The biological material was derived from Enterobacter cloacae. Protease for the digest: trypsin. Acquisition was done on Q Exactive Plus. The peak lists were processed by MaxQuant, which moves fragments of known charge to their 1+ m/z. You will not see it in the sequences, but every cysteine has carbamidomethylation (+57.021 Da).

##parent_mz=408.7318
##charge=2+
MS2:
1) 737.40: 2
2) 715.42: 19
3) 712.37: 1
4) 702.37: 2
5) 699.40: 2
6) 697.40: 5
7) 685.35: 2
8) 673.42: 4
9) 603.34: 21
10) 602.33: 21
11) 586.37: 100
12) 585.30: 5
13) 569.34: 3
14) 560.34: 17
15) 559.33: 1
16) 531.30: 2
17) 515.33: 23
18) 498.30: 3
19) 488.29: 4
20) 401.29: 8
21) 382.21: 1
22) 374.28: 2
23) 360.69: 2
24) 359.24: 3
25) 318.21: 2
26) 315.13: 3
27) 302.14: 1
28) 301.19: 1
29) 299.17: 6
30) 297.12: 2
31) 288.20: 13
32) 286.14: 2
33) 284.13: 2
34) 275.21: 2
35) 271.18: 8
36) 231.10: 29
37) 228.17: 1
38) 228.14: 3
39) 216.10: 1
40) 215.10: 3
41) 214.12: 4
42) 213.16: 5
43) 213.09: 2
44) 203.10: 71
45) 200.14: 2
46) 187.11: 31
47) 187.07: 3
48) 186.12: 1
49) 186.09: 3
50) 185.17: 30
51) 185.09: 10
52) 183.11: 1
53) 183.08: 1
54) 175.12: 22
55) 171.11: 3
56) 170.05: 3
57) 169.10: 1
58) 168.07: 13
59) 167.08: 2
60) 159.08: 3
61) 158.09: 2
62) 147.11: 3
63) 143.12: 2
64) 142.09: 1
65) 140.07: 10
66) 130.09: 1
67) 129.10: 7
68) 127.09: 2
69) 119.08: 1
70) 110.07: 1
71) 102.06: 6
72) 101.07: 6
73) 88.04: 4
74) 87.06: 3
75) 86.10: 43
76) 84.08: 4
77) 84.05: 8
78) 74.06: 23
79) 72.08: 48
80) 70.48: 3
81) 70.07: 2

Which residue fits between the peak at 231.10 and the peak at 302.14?
Between the peaks lies a gap of 71.04, matching alanine (A), for which the residue mass is 71.04.

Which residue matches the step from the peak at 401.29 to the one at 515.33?
Gap: 114.04 | Match: asparagine (N) | Residue mass: 114.04

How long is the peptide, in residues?
Residues: 7.

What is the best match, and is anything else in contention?
TEANIIR
Reliability: 99%

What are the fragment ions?
74.06 -> a1 | 84.05 -> Imm-E-H2O | 86.10 -> Imm-L/I | 87.06 -> Imm-N | 102.06 -> Imm-E | 158.09 -> y1-NH3 | 175.12 -> y1 | 186.09 -> internal-AN | 200.14 -> internal-NI-CO | 203.10 -> a2 | 213.09 -> b2-H2O | 228.14 -> internal-NI | 231.10 -> b2 | 271.18 -> y2-NH3 | 284.13 -> b3-H2O | 288.20 -> y2 | 297.12 -> internal-EAN-H2O | 299.17 -> internal-ANI | 302.14 -> b3 | 315.13 -> internal-EAN | 401.29 -> y3 | 498.30 -> y4-NH3 | 515.33 -> y4 | 569.34 -> y5-NH3 | 586.37 -> y5 | 697.40 -> y6-H2O | 715.42 -> y6

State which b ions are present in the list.
b2 and b3.

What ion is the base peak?
m/z 586.37 corresponds to y5, i.e. the last 5 residues (ANIIR), charge 1+.

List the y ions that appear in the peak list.
y1, y2, y3, y4, y5 and y6.